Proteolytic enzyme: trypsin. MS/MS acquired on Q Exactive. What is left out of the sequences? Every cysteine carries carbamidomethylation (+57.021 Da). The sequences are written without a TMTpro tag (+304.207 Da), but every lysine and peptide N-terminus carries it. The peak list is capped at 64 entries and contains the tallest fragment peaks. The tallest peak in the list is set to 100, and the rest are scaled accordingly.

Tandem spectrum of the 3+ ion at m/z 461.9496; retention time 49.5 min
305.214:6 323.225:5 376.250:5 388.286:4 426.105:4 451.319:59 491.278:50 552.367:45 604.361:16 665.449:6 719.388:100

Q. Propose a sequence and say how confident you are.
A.
- ADIDLTK (very likely, 90%)
- ADLDITK (long shot, 5%)
These differ only by I and L, which have the same mass.

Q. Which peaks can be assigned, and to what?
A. 305.214: tag ion, 376.250: b1, 451.319: y1, 491.278: b2, 552.367: y2, 604.361: b3, 665.449: y3, 719.388: b4

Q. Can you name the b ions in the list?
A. b1, b2, b3 and b4.